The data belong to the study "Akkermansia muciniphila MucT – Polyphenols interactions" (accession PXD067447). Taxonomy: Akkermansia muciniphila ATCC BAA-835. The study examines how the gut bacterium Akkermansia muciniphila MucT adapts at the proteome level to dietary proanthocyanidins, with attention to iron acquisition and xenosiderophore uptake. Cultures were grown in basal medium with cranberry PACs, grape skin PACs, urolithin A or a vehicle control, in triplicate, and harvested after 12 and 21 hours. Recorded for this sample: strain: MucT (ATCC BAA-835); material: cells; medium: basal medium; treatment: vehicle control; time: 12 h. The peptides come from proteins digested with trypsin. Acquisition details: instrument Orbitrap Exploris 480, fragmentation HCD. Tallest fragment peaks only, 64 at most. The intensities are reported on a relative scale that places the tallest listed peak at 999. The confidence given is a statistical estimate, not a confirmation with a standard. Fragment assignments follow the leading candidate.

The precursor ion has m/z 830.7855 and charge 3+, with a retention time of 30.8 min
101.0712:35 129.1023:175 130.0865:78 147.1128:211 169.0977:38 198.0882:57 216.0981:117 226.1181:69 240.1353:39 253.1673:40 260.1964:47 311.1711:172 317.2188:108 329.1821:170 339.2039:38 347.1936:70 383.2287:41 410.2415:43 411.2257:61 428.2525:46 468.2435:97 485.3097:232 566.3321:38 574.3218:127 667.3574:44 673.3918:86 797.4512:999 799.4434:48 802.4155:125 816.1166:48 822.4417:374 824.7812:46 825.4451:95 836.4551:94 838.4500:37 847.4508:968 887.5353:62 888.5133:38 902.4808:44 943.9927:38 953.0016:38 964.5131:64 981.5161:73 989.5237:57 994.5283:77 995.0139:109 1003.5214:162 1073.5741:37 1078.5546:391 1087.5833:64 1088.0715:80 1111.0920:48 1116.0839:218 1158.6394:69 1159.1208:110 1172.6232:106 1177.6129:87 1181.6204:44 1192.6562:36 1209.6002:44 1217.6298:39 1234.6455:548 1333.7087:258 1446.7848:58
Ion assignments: 147.1128 y1 +K; 260.1964 y2 +L; 317.2188 y3 +G; 485.3097 y5 +PA; 887.5353 y9; 847.4508 y16^2; 1111.0920 y21^2; 797.4512 b7; 802.4155 b14^2; 902.4808 b16^2 +VT; 953.0016 b17^2 +T; 1003.5214 b18^2 +T; 1087.5833 b20^2 +PA; 1116.0839 b21^2 +G; 1172.6232 b22^2 +L; 129.1023 y1-18; 130.0865 y1-17; 838.4500 y16-18^2; 981.5161 y19-17^2; 253.1673 b2-17; 943.9927 b17-18^2; 994.5283 b18-18^2; 995.0139 b18-17^2; 1078.5546 b20-18^2; 824.7812 p-18^3; 169.0977 int(PA); 226.1181 int(PAG); 339.2039 int(PAGL)
Candidate: IRELGIDPYGARFDVTTTPAGLK - 0.90
Precursor error: +2.7 ppm | Intensity explained: 57% | From protein: Lysine--tRNA ligase (lysS, B2UQ97) | Location: 27-49 | Precursor neutral mass: 2489.335 Da | Residues the ladder does not order: I1-R2, E3-D7, P8-D14, V15-T16, P19-A20
Another precursor seems to contribute: QSIVGVNQYVNLAEK (2+), giving 216.0981 b2; 329.1821 b3; 347.1936 y3; 428.2525 b4; 574.3218 y5; 673.3918 y6; 836.4551 y7; 964.5131 y8; 1234.6455 y11; 1333.7087 y12